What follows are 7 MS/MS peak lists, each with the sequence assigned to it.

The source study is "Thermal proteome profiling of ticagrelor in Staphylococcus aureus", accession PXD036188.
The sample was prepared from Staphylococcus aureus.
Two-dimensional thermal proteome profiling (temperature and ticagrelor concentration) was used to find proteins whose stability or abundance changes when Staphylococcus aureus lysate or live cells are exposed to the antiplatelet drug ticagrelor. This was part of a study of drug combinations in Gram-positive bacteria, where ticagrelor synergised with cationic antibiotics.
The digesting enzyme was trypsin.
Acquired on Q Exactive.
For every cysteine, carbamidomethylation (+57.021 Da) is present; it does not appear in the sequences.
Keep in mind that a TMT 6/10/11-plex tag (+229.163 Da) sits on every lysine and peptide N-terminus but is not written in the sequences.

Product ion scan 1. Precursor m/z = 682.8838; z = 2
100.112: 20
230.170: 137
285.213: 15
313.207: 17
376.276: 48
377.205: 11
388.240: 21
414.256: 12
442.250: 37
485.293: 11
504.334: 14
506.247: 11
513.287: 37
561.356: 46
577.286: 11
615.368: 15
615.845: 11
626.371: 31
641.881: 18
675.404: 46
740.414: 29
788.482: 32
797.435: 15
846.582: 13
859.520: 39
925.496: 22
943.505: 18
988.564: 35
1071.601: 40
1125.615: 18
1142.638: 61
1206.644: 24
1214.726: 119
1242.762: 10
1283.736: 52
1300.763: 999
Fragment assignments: 230.170 cleaved tag; 376.276 y1; 377.205 b1; 442.250 b2-CH4SO; 504.334 y2; 506.247 b2; 513.287 b3-CH4SO; 561.356 y3; 577.286 b3; 626.371 b4-CH4SO; 675.404 y4; 740.414 b5-CH4SO; 788.482 y5; 797.435 b6-CH4SO; 859.520 y6; 925.496 b7-CH4SO; 988.564 y7
Best match: M(ox)EALNGQK (confidence 90%)
Modifications: oxidation on M1 | Chemical formula: C52[13C]8H103N13[15N]2O18S | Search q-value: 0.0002

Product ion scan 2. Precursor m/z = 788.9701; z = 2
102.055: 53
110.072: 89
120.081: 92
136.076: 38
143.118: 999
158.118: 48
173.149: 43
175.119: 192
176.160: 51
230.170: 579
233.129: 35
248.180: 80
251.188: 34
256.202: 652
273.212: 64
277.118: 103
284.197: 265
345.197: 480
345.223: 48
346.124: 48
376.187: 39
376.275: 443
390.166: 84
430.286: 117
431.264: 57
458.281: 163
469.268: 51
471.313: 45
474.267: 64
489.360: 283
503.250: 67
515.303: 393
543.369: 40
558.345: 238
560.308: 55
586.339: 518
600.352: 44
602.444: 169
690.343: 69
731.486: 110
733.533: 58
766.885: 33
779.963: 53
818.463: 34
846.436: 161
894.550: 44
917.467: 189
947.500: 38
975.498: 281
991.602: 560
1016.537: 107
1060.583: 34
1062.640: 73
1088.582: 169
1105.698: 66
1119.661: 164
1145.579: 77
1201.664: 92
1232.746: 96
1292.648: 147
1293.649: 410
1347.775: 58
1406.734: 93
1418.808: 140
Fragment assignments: 102.055 E immonium; 136.076 Y immonium; 230.170 cleaved tag; 345.197 b1; 376.275 y1; 390.166 int(PYE); 430.286 a2; 458.281 b2; 489.360 y2; 503.250 int(PYEI); 515.303 b3; 558.345 a4; 586.339 b4; 602.444 y3; 731.486 y4; 779.963 precursor-H2O++; 894.550 y5; 947.500 a7; 975.498 b7; 991.602 y6; 1060.583 a8; 1062.640 y7; 1088.582 b8; 1119.661 y8; 1201.664 b9; 1232.746 y9
Best match: DIGAPYEILK (confidence 99%)
Modifications: only the fixed ones | Chemical formula: C68[13C]8H123N13[15N]2O20 | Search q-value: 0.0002

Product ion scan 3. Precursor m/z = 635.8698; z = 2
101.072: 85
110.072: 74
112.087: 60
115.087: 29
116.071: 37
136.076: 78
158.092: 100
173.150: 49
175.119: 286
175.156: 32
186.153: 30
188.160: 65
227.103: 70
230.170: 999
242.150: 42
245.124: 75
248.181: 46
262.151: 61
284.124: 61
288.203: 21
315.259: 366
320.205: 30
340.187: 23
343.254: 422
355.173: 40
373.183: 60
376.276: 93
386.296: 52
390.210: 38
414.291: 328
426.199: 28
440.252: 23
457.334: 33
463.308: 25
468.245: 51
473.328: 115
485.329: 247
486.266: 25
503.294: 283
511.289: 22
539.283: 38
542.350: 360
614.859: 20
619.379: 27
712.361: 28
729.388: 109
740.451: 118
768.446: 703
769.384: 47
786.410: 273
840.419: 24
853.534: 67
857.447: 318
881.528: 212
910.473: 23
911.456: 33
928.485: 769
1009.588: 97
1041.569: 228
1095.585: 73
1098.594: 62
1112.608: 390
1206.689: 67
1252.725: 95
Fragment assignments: 101.072 Q immonium; 112.087 R-NH3 immonium; 158.092 y1-NH3; 175.119 y1; 227.103 int(PE); 230.170 cleaved tag; 242.150 int(IQ); 245.124 y2-NH3; 262.151 y2; 284.124 int(GPE); 315.259 a1; 340.187 int(PEI); 343.254 b1; 373.183 y3-NH3; 386.296 a2; 390.210 y3; 414.291 b2; 457.334 a3; 468.245 int(PEIQ); 485.329 b3; 486.266 y4-NH3; 503.294 y4; 542.350 b4; 712.361 y6-NH3; 729.388 y6; 740.451 a6; 768.446 b6; 769.384 y7-NH3; 786.410 y7; 840.419 y8-NH3; 853.534 a7; 857.447 y8; 881.528 b7; 910.473 y9-H2O; 911.456 y9-NH3; 928.485 y9; 1009.588 b8
Best match: IAAGPEIQSR (confidence 99%)
Modifications: only the fixed ones | Chemical formula: C52[13C]4H96N15[15N]O17 | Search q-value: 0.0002

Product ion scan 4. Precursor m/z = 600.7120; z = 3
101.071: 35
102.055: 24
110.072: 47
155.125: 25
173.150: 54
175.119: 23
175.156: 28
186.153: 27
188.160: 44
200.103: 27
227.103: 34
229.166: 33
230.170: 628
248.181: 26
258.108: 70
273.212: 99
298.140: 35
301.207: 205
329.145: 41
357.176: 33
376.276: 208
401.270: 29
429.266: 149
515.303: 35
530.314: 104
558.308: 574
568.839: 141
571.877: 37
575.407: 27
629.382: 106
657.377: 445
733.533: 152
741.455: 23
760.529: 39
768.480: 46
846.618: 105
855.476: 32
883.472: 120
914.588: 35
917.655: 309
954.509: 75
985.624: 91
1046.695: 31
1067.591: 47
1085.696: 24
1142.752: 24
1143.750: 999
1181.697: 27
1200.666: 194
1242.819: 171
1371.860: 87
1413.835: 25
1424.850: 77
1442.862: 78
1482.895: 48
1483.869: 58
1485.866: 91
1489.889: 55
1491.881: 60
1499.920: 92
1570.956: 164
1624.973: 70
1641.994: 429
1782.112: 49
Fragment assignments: 101.071 Q immonium; 102.055 E immonium; 227.103 int(PE); 230.170 cleaved tag; 258.108 int(QE); 273.212 a1; 298.140 int(PEA); 301.207 b1; 357.176 int(QEV); 376.276 y1; 401.270 a2; 429.266 b2; 530.314 a3; 558.308 b3; 629.382 a4; 657.377 b4; 733.533 y2; 741.455 y9-H2O++; 768.480 int(PEAIK); 846.618 y3; 855.476 a6; 883.472 b6; 917.655 y4; 954.509 b7; 1046.695 y5; 1067.591 b8; 1143.750 y6; 1242.819 y7; 1371.860 y8; 1424.850 b9; 1482.895 y9-NH3; 1499.920 y9
Best match: AQEVPEAIKK (confidence 99%)
Modifications: only the fixed ones | Chemical formula: C73[13C]12H145N16[15N]3O22 | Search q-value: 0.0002

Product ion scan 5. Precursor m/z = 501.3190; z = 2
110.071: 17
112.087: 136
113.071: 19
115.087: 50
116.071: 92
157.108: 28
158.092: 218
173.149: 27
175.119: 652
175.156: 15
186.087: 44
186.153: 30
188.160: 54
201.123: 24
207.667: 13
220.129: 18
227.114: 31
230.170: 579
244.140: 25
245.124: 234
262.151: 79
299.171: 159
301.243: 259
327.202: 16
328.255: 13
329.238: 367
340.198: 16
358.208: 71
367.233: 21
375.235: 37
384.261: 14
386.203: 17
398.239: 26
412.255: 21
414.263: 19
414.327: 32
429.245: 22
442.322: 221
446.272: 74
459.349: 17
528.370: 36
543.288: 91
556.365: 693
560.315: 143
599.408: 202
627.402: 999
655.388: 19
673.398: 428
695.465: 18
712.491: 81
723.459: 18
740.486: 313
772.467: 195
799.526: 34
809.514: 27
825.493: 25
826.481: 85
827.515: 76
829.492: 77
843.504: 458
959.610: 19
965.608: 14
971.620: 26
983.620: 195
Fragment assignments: 112.087 R-NH3 immonium; 157.108 y1-H2O; 158.092 y1-NH3; 175.119 y1; 186.087 int(NA); 201.123 int(LS); 230.170 cleaved tag; 244.140 y2-H2O; 245.124 y2-NH3; 262.151 y2; 299.171 int(INA); 301.243 a1; 329.238 b1; 358.208 y3-NH3; 375.235 y3; 386.203 int(NALS); 412.255 int(INAL); 414.327 a2; 429.245 y4-NH3; 442.322 b2; 446.272 y4; 528.370 a3; 543.288 y5-NH3; 556.365 b3; 560.315 y5; 599.408 a4; 627.402 b4; 655.388 y6-H2O; 673.398 y6; 712.491 a5; 723.459 b5-NH3; 740.486 b5; 799.526 a6; 809.514 b6-H2O; 827.515 b6
Best match: VINALSR (confidence 99%)
Modifications: only the fixed ones | Chemical formula: C41[13C]4H81N12[15N]O12 | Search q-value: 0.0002

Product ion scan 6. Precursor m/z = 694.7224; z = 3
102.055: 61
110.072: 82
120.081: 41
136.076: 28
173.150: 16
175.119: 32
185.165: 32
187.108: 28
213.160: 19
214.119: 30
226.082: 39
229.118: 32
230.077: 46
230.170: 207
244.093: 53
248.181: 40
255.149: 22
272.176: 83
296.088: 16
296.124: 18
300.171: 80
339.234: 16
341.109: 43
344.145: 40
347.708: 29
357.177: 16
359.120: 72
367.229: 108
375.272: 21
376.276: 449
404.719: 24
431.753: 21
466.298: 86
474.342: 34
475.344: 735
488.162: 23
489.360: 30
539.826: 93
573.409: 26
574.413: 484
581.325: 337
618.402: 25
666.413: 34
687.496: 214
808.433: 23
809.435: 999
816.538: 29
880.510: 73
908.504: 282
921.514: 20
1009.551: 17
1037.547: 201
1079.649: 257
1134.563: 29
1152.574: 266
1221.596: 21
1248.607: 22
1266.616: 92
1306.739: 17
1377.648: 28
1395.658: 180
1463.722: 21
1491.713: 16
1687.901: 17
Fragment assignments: 102.055 E immonium; 110.072 H immonium; 185.165 int(LV-CO); 213.160 int(LV); 226.082 int(NE-H2O); 229.118 int(DI); 230.077 int(DN); 230.170 cleaved tag; 244.093 int(NE); 339.234 a1; 341.109 int(EDN-H2O); 344.145 int(DID); 347.708 b4++; 357.177 int(NEL); 359.120 int(EDN); 367.229 b1; 376.276 y1; 466.298 b2; 475.344 y2; 488.162 int(EDNE); 574.413 y3; 581.325 b3; 687.496 y4; 809.435 b5; 816.538 y5; 880.510 a6; 908.504 b6; 1009.551 a7; 1037.547 b7; 1134.563 b8-H2O; 1152.574 b8; 1248.607 b9-H2O; 1266.616 b9; 1377.648 b10-H2O; 1395.658 b10; 1491.713 b11-NH3
Best match: HVDIDVEDNELVVK (confidence 99%)
Modifications: only the fixed ones | Chemical formula: C86[13C]8H154N20[15N]2O30 | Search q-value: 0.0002

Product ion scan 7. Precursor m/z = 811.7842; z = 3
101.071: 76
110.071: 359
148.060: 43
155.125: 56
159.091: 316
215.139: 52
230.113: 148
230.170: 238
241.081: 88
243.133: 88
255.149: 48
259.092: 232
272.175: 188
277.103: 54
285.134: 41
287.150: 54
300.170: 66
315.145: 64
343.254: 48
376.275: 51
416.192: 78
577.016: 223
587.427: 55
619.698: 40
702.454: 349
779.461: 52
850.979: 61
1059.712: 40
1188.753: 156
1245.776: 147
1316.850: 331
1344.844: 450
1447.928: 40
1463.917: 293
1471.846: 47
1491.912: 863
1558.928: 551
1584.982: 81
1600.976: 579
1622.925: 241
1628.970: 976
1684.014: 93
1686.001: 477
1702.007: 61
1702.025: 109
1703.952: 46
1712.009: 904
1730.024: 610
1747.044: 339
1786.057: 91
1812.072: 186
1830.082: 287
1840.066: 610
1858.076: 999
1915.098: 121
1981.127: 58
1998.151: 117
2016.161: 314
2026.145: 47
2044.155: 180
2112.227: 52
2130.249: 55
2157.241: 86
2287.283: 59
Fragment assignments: 101.071 Q immonium; 110.071 H immonium; 148.060 y1; 159.091 W immonium; 215.139 int(IE-CO); 230.113 int(TQ); 230.170 cleaved tag; 243.133 int(IE); 259.092 y2-H2O; 272.175 int(WI-CO); 277.103 y2; 285.134 int(FH); 287.150 int(QW-CO); 300.170 int(WI); 315.145 int(QW); 416.192 int(TQW); 587.427 b1; 702.454 b2; 1059.712 b3; 1188.753 b4; 1245.776 b5; 1316.850 a6; 1344.844 b6; 1463.917 a7; 1491.912 b7; 1600.976 a8; 1628.970 b8; 1702.025 a9; 1712.009 b9-H2O; 1730.024 b9; 1830.082 a10; 1840.066 b10-H2O; 1858.076 b10; 2016.161 a11; 2026.145 b11-H2O; 2044.155 b11; 2157.241 b12
Best match: KDKEGVFHTQWIEE (confidence 99%)
Modifications: only the fixed ones | Chemical formula: C103[13C]12H176N23[15N]3O31 | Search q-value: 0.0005